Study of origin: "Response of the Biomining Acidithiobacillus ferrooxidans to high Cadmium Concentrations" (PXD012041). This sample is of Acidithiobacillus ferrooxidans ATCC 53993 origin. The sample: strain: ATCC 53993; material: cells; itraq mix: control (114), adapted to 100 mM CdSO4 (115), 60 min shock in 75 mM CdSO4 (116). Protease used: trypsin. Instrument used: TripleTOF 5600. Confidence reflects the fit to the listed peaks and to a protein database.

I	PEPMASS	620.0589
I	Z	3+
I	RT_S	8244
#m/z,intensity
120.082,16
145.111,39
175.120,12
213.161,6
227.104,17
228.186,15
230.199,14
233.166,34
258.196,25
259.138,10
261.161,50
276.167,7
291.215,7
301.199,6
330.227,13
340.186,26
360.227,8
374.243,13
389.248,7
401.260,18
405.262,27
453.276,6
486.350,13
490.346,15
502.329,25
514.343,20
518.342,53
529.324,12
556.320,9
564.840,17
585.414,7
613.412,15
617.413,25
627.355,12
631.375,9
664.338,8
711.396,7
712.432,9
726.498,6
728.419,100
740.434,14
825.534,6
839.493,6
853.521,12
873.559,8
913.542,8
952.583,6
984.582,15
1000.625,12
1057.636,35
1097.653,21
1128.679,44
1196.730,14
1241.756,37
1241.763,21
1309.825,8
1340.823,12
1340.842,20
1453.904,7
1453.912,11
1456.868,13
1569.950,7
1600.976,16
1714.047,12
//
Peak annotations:
175.120: y1 +R
276.167: y2 +T
389.248: y3 +I
502.329: y4 +L
631.375: y5 +E
728.419: y6 +P
1000.625: y7 +K(itraq4)
1057.636: y8 +G
529.324: y8++
1128.679: y9 +A
564.840: y9++
1241.763: y10 +L
1340.842: y11 +V
1453.912: y12 +L
1600.976: y13 +F
258.196: b1 +(itraq4)-L
405.262: b2 +F
518.342: b3 +L
617.413: b4 +V
259.138: y2-NH3
711.396: y6-NH3
556.320: y9-NH3++
230.199: a1
490.346: a3
213.161: int. LV
233.166: int. FL-CO
261.161: int. FL
340.186: int. PEL
360.227: int. FLV
401.260: int. AGK(itraq4)
514.343: int. LAGK(itraq4)
120.082: imm F
ID: (itraq4)-LFLVLAGK(itraq4)PELITR, 99%
Modified residues: an iTRAQ 4-plex tag on the N-terminus and an iTRAQ 4-plex tag on K8 | Calculated monoisotopic mass: 1857.1695 Da | Error: -7.9 ppm | Explained intensity: 64% | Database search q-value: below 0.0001 | Protein: NAD(P)-dependent oxidoreductase (DN052_07925, A0A2W1KPB3) | Observed mass: 1857.155 Da | Order not shown by the fragments: none